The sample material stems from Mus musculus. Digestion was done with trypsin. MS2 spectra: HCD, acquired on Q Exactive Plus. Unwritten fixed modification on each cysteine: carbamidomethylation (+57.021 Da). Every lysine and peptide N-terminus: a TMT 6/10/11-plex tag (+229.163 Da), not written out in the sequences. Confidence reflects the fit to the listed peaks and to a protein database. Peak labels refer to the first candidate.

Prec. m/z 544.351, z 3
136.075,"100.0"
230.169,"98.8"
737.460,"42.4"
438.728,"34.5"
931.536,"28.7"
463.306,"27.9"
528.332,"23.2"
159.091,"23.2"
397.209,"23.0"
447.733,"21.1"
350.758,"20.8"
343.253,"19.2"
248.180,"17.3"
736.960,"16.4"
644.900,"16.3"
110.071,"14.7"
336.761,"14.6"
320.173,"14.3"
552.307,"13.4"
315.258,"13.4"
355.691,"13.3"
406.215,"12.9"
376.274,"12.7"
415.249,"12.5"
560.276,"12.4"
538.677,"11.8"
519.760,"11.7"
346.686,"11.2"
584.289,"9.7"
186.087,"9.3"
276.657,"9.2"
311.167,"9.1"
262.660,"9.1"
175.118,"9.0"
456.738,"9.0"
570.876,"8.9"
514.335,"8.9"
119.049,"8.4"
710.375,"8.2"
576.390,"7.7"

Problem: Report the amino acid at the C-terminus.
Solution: K, that is, lysine.

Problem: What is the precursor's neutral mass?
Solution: It comes to 1630.031 Da, via (m/z − 1.00728) × 3.

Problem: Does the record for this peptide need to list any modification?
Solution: No modification to report.

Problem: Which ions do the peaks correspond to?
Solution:
230.17	tag ion
315.26	a1
343.25	b1
350.76	b2²⁺
376.27	y1
463.31	y2
528.33	b6²⁺
538.68	p-NH3³⁺
576.39	y3
644.90	y8²⁺
931.54	y7

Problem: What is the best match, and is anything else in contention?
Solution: IKPGSNISK (0.99)